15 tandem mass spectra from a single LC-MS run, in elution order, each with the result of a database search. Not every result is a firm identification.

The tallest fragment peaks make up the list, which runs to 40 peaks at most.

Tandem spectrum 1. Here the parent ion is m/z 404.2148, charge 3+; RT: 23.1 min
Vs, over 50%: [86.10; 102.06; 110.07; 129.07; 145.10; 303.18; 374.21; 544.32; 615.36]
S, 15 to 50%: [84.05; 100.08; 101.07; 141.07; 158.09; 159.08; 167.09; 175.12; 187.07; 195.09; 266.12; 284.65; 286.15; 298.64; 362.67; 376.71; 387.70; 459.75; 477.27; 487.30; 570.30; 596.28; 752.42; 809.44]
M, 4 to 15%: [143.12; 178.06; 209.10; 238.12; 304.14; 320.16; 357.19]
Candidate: unidentified

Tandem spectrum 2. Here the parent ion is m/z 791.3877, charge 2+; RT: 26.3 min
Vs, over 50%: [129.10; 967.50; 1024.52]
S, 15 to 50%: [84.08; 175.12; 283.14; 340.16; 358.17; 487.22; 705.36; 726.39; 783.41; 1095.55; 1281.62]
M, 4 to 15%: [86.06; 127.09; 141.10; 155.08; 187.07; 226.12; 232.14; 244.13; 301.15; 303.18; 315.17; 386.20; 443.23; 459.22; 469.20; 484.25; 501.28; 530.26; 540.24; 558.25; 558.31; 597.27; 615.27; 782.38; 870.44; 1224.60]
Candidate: GDKGEAGPSGPAGPTGAR
Probability: 99%
Labelled peaks: 1024.52 (y12) | 967.50 (y11) | 84.08 (K-NH3 immonium) | 1095.55 (y13) | 1281.62 (y15) | 487.22 (b5) | 726.39 (y8) | 783.41 (y9) | 705.36 (y16++) | 283.14 (b3-H2O) | 358.17 (b4) | 175.12 (y1) | 340.16 (b4-H2O) | 226.12 (internal-AGP) | 558.25 (b6) | 127.09 (internal-GP-CO) | 782.38 (precursor-H2O++) | 1224.60 (y14) | 615.27 (b7) | 303.18 (y3) | 459.22 (a5) | 155.08 (internal-GP) | 301.15 (b3) | 244.13 (internal-DK) | 870.44 (y10) | 386.20 (internal-KGEA) | 501.28 (y5) | 540.24 (b6-H2O) | 530.26 (a6) | 484.25 (y11++) | 187.07 (internal-GE) | 469.20 (b5-H2O) | 315.17 (internal-KGE) | 597.27 (b7-H2O)

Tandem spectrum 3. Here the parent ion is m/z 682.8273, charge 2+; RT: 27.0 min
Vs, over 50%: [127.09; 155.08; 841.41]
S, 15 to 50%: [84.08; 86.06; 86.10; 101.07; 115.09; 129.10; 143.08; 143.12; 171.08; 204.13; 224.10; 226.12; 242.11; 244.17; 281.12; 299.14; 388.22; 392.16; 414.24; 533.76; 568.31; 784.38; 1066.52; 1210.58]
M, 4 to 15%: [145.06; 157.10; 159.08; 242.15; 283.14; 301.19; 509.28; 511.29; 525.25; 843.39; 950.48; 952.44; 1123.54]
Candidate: GPSGPQGP[Oxidation]SGP[Oxidation]P[Oxidation]GPK
Probability: 25%
Labelled peaks: 127.09 (a2) | 155.08 (b2) | 841.41 (y9) | 414.24 (y4) | 171.08 (internal-GP[Oxidation]) | 784.38 (y8) | 242.11 (b3) | 224.10 (b3-H2O) | 533.76 (y11++) | 1066.52 (y11) | 226.12 (internal-PQ) | 281.12 (b4-H2O) | 244.17 (y2) | 101.07 (Q immonium) | 143.08 (internal-GP[Oxidation]-CO) | 299.14 (b4) | 129.10 (y1-H2O) | 84.08 (K-NH3 immonium) | 1210.58 (y13) | 525.25 (y11-NH3++) | 301.19 (y3) | 283.14 (internal-GPQ) | 952.44 (y10-NH3) | 1123.54 (y12) | 145.06 (internal-SG)

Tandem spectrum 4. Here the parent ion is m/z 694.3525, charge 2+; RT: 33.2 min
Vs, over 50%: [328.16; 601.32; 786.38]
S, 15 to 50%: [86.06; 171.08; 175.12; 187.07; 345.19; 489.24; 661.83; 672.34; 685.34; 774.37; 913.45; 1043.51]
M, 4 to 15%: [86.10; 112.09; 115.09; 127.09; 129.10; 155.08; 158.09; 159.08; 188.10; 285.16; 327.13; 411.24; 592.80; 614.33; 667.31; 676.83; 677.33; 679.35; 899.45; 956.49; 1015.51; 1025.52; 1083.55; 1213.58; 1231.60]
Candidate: GETGLRGDIGSP[Oxidation]GR
Probability: 75%
Labelled peaks: 601.32 (y12++) | 786.38 (b8) | 328.16 (y3-NH3) | 685.34 (precursor-H2O++) | 175.12 (y1) | 774.37 (y8) | 1043.51 (b11) | 489.24 (y5) | 187.07 (b2) | 345.19 (y3) | 171.08 (internal-P[Oxidation]G) | 913.45 (y9-NH3) | 86.10 (L/I immonium) | 112.09 (R-NH3 immonium) | 159.08 (a2) | 158.09 (y1-NH3) | 592.80 (y12-NH3++) | 956.49 (b10) | 1083.55 (y11-NH3) | 1213.58 (b13) | 327.13 (b4-H2O) | 614.33 (b6)

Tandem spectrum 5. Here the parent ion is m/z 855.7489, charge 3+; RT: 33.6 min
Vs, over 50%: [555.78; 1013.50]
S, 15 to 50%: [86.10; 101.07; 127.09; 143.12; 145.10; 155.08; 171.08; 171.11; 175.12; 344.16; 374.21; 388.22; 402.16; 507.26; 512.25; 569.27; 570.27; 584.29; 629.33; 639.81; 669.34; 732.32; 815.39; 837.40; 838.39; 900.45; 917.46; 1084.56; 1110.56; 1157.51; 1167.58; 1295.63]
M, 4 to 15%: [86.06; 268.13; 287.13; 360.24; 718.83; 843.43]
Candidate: no peptide assigned

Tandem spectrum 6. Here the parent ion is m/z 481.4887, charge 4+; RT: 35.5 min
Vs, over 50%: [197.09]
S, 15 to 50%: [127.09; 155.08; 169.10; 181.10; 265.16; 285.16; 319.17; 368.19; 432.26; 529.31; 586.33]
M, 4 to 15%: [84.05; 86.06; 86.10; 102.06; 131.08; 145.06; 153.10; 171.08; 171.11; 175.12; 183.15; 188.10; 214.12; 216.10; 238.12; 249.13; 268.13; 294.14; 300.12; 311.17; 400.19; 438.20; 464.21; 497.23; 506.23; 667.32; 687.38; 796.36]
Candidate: GERGPP[Oxidation]GESGAAGPTGPIGSR
Probability: 75%
Labelled peaks: 285.16 (y6-NH3++) | 319.17 (y3) | 529.31 (y5) | 586.33 (y6) | 265.16 (y5++) | 432.26 (y4) | 102.06 (E immonium) | 687.38 (y7) | 667.32 (b7) | 84.05 (E-H2O immonium) | 216.10 (internal-SGA) | 175.12 (y1) | 796.36 (b8) | 400.19 (b4) | 249.13 (b5++) | 506.23 (b11++) | 86.10 (L/I immonium) | 268.13 (internal-GPP[Oxidation]) | 300.12 (internal-P[Oxidation]GE)

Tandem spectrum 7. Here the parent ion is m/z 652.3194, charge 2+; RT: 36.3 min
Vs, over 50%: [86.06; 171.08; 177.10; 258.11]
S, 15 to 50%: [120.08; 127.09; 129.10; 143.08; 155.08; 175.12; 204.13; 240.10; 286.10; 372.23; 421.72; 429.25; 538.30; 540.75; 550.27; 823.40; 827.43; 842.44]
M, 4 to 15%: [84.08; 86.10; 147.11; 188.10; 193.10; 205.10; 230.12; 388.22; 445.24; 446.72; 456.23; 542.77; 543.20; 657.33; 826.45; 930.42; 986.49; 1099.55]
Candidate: GFP[Oxidation]GSP[Oxidation]GNIGP[Oxidation]AGK
Probability: 75%
Labelled peaks: 258.11 (internal-P[Oxidation]GS) | 177.10 (a2) | 842.44 (y9) | 550.27 (y12++) | 120.08 (F immonium) | 204.13 (y2) | 129.10 (y1-H2O) | 240.10 (internal-P[Oxidation]GS-H2O) | 421.72 (y9++) | 445.24 (y5) | 86.10 (L/I immonium) | 388.22 (y4) | 147.11 (y1) | 456.23 (y10-H2O++) | 1099.55 (y12) | 84.08 (K-NH3 immonium) | 986.49 (y11) | 205.10 (b2)

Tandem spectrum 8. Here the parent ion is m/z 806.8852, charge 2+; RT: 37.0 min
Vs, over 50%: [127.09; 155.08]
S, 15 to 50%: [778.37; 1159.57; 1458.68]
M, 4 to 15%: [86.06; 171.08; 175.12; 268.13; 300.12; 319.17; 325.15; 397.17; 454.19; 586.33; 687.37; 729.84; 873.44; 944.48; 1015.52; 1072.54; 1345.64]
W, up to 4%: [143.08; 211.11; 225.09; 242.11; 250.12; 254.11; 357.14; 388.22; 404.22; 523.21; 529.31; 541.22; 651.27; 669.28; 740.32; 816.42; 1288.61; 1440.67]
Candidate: unassigned

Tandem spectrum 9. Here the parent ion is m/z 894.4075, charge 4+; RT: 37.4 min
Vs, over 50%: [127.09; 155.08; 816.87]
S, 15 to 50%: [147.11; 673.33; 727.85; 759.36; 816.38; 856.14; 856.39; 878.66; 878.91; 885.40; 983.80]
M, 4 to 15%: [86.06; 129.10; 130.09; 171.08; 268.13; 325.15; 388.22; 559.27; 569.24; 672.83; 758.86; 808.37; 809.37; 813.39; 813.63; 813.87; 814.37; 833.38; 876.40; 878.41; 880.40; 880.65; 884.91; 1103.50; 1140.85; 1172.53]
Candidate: GPP[Oxidation]GPM[Oxidation]GPP[Oxidation]GLAGPP[Oxidation]GESGREGAP[Oxidation]GAEGSP[Oxidation]GRDGSP[Oxidation]GAK
Probability: 15%
Runners-up: GPP[Oxidation]GP[Oxidation]MGPP[Oxidation]GLAGPP[Oxidation]GESGREGAP[Oxidation]GAEGSP[Oxidation]GRDGSP[Oxidation]GAK - 10%
The site of the modification is ambiguous.
Labelled peaks (top candidate): 127.09 (a2) | 155.08 (b2) | 878.66 (precursor-CH4SO++++ isotope) | 878.91 (precursor-CH4SO++++ 2nd isotope) | 983.80 (y32+++) | 147.11 (y1) | 1140.85 (y37+++) | 814.37 (y26+++) | 878.41 (precursor-CH4SO++++) | 268.13 (b3) | 325.15 (b4) | 171.08 (internal-P[Oxidation]G) | 808.37 (y18++) | 129.10 (y1-H2O) | 1172.53 (y25++) | 833.38 (y27+++) | 388.22 (y4) | 569.24 (b6) | 559.27 (y12++) | 130.09 (y1-NH3)

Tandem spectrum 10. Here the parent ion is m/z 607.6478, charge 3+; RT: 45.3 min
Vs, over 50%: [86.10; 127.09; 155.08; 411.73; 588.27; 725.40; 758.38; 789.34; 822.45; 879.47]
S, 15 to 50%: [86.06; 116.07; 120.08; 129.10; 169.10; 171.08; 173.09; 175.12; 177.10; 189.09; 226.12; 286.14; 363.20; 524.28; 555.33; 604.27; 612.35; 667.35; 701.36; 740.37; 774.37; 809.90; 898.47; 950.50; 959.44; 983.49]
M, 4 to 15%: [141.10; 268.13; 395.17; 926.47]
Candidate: RGSTGEIGP[Oxidation]AGPP[Oxidation]GPP[Oxidation]GLR
Probability: 70%
Labelled peaks: 725.40 (y7) | 411.73 (y8++) | 86.10 (L/I immonium) | 758.38 (b8) | 822.45 (y8) | 127.09 (internal-GP-CO) | 155.08 (internal-GP) | 879.47 (y9) | 588.27 (b6) | 363.20 (y7++) | 171.08 (internal-GP[Oxidation]) | 226.12 (internal-AGP) | 612.35 (y6) | 950.50 (y10) | 701.36 (b7) | 175.12 (y1) | 555.33 (y5) | 189.09 (internal-ST) | 740.37 (b8-H2O) | 268.13 (internal-GPP[Oxidation])

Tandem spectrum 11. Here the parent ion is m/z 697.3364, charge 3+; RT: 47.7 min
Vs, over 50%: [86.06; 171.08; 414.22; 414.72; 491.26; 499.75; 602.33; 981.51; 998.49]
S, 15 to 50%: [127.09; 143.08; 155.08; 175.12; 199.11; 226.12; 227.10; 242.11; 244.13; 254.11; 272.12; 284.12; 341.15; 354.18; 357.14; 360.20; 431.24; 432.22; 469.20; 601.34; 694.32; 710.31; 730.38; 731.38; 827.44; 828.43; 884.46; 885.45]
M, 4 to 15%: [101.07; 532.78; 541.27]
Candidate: GSPGSDGPAGAPGTPGPQ[Deamidated]GIAGQR
Probability: 85%
Labelled peaks: 491.26 (y10++) | 981.51 (y10) | 414.22 (y8++) | 601.34 (y6) | 884.46 (y9) | 226.12 (internal-GPA) | 827.44 (y8) | 341.15 (internal-DGPA) | 357.14 (internal-PGSD) | 431.24 (y4) | 175.12 (y1) | 730.38 (y7) | 284.12 (internal-GPQ[Deamidated]) | 242.11 (b3) | 360.20 (y3) | 532.78 (y11-H2O++) | 101.07 (Q immonium)

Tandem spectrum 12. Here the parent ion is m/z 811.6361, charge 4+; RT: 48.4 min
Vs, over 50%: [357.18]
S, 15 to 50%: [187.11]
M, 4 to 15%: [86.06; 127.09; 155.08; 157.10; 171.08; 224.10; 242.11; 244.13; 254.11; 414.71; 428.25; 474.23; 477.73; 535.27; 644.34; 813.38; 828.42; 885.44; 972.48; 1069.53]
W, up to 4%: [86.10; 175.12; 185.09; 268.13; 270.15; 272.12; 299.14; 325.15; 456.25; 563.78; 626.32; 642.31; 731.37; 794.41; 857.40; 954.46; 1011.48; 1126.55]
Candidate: GPSGPP[Oxidation]GP[Oxidation]DGNKGEP[Oxidation]GVVGAP[Oxidation]GTAGPSGPSGLP[Oxidation]GER
Probability: 15%
Runners-up: GPSGP[Oxidation]P[Oxidation]GPDGNKGEP[Oxidation]GVVGAP[Oxidation]GTAGPSGPSGLP[Oxidation]GER - 15%
The site of the modification is ambiguous.
Labelled peaks (top candidate): 828.42 (y8) | 474.23 (y4) | 155.08 (b2) | 127.09 (a2) | 885.44 (y9) | 535.27 (y11++) | 477.73 (y10-H2O++) | 254.11 (internal-P[Oxidation]GT-H2O) | 171.08 (internal-P[Oxidation]G) | 242.11 (b3) | 224.10 (b3-H2O) | 414.71 (y8++) | 972.48 (y10) | 644.34 (y6) | 1069.53 (y11) | 157.10 (internal-GV) | 731.37 (y7) | 86.10 (L/I immonium) | 175.12 (y1) | 185.09 (internal-PS) | 563.78 (y12++) | 299.14 (b4) | 270.15 (internal-P[Oxidation]GV) | 954.46 (y10-H2O) | 272.12 (internal-P[Oxidation]GT) | 325.15 (internal-GPP[Oxidation]G) | 268.13 (internal-GPP[Oxidation]) | 1126.55 (y12)

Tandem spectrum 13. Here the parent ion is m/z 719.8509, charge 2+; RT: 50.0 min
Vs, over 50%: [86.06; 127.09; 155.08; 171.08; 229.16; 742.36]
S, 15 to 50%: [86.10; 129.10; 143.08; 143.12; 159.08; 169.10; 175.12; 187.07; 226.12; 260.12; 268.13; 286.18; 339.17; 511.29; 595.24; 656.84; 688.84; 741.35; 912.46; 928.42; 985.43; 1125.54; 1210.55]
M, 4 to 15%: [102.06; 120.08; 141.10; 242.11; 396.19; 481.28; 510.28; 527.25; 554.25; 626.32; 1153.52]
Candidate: SGDRGETGPAGPAGPI
Probability: 70%
Labelled peaks: 229.16 (y2) | 86.10 (L/I immonium) | 226.12 (internal-GPA) | 286.18 (y3) | 985.43 (b11) | 1210.55 (b14) | 511.29 (y6) | 928.42 (b10) | 1125.54 (a13) | 1153.52 (b13) | 102.06 (E immonium)

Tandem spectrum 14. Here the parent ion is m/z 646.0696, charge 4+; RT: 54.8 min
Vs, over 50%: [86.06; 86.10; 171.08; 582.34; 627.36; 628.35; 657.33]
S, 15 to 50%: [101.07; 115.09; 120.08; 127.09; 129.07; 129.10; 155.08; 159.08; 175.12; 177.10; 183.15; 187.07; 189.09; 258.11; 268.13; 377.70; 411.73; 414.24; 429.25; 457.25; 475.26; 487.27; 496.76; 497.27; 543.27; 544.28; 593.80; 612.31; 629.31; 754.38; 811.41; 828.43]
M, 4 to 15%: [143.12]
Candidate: GENGPVGPTGPVGAAGPSGPNGPP[Oxidation]GPAGSR
Probability: 40%
Labelled peaks: 657.33 (y7) | 187.07 (b2) | 175.12 (y1) | 754.38 (y8) | 544.28 (y6) | 811.41 (y9) | 377.70 (y8++) | 159.08 (a2) | 487.27 (y5)

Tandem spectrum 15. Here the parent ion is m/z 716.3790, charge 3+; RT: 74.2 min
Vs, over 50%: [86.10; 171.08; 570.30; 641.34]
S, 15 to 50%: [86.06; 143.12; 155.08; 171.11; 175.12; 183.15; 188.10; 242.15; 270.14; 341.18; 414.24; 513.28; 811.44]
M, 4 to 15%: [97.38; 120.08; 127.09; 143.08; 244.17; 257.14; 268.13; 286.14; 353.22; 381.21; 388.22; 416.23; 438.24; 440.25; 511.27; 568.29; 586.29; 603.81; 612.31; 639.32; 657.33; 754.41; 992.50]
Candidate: GLP[Oxidation]GVAGSVGEP[Oxidation]GP[Oxidation]LGIAGPP[Oxidation]GAR
Probability: 40%
Labelled peaks: 641.34 (y7) | 86.10 (L/I immonium) | 570.30 (y6) | 171.08 (internal-P[Oxidation]G) | 513.28 (y5) | 143.12 (a2) | 270.14 (internal-P[Oxidation]GV) | 242.15 (internal-GIA) | 171.11 (b2) | 175.12 (y1) | 155.08 (internal-GP) | 341.18 (b4) | 416.23 (y4) | 143.08 (internal-P[Oxidation]G-CO) | 754.41 (b9) | 257.14 (y5++) | 440.25 (b5) | 127.09 (internal-GP-CO) | 286.14 (internal-VGE) | 268.13 (internal-GPP[Oxidation])

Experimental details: Ancient mammalian bones (about 130,000–120,000 years old, late Chibanian/early Upper Pleistocene) from an archaeological site with Neanderthal traces were analysed by proteomics to identify taxa from small samples. Collagen I peptides were matched to modern sequences by homology for taxonomic classification. Sample details: material: ancient bone (Pleistocene); extract: eFASP tryptic digest. Cleavage enzyme: trypsin. Source instrument: Q Exactive Plus.